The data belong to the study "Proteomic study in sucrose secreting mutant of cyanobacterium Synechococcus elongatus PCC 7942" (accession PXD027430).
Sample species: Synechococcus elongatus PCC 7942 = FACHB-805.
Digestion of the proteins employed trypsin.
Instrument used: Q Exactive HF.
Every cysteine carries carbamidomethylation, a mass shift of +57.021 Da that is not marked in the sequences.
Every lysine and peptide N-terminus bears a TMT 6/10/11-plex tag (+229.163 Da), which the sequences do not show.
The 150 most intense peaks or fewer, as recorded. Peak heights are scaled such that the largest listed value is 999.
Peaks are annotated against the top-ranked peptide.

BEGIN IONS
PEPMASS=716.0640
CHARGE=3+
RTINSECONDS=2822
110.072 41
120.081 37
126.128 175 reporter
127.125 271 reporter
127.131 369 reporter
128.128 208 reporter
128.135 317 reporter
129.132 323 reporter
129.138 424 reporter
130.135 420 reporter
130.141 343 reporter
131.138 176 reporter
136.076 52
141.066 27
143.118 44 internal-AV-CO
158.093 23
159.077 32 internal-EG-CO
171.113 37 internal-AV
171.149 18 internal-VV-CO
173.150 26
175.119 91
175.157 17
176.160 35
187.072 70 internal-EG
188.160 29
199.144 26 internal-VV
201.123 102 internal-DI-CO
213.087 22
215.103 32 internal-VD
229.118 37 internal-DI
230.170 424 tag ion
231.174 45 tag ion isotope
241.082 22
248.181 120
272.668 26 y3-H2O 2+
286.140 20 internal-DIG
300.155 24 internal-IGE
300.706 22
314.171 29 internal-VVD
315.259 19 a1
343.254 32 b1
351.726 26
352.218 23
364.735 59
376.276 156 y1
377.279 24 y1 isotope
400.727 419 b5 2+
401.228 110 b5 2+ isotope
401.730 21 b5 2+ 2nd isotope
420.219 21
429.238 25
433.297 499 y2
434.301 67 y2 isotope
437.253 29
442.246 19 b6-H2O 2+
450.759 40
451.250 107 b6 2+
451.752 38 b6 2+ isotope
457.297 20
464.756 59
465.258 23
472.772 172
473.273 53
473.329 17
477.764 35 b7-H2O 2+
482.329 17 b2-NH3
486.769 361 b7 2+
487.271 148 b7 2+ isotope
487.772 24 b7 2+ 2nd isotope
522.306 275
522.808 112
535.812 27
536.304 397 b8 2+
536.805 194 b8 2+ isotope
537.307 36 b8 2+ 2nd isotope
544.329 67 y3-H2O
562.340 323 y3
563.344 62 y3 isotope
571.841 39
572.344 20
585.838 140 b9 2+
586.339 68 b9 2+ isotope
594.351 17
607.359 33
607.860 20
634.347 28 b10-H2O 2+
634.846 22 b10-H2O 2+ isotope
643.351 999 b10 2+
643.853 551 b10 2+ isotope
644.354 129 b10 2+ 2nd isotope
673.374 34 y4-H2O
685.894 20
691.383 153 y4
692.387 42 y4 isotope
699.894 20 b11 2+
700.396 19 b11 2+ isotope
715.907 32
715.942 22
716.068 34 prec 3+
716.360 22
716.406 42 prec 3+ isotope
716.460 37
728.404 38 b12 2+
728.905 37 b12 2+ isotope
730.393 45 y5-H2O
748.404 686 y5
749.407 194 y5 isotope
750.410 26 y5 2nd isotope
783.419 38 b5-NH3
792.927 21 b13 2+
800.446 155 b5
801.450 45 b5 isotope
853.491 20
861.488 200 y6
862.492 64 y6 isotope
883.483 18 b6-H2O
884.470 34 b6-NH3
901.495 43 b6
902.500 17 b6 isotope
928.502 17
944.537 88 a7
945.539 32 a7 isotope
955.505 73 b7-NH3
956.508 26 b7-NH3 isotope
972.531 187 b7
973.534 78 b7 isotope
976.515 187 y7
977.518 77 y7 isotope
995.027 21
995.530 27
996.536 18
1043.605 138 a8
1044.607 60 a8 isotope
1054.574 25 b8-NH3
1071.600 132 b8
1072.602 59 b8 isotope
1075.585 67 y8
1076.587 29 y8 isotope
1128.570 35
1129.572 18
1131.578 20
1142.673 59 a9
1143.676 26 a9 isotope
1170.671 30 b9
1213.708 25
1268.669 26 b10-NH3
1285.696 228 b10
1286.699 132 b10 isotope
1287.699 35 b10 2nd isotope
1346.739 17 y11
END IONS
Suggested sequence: LREGDTAVVDIGEEGK 0.99
Mods: only the fixed ones
Chemical formula: C86[13C]8H158N22[15N]2O32
Mass error: +0.9 ppm
Cleavages seen: 12 of 15
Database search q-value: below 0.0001